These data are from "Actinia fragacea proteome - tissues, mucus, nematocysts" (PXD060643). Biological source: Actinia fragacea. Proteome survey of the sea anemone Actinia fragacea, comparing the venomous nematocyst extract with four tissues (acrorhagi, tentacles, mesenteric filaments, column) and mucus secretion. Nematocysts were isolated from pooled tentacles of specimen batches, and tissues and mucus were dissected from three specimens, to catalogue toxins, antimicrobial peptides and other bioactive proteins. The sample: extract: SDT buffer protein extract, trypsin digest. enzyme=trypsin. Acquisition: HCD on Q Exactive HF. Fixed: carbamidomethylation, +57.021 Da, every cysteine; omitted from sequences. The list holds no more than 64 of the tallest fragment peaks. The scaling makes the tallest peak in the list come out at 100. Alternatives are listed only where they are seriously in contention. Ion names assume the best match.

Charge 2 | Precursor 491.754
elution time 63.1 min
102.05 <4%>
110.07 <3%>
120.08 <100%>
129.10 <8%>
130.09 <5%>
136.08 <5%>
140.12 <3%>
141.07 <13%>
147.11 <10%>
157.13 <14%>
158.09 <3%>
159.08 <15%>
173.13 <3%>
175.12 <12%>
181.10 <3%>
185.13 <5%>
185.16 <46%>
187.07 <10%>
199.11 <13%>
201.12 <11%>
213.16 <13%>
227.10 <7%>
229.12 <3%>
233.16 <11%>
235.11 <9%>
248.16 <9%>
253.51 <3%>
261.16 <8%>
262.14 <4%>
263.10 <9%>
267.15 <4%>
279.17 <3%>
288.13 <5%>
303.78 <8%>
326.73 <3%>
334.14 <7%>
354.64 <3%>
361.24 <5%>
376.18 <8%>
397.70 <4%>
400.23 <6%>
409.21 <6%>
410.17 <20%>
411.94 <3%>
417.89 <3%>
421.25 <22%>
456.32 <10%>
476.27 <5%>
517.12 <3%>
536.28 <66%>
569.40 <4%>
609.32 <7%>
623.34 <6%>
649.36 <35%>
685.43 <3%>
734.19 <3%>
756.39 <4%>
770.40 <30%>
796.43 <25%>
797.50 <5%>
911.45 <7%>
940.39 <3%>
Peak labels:
mz,ion
147.11,y1
248.16,y2
536.28,y4
649.36,y5
796.43,y6
911.45,y7
187.07,b2
334.14,b3
129.10,y1-H2O
130.09,y1-NH3
159.08,a2
233.16,FI-CO internal
235.11,DF-CO internal
261.16,FI internal
263.10,DF internal
376.18,DFI internal
120.08,imm. F
Hits:
* ADFICKTK: 99%
Modifications: only the fixed ones | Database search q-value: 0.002 | Specificity: one end was not made by the enzyme | Order taken from the database: C5-K6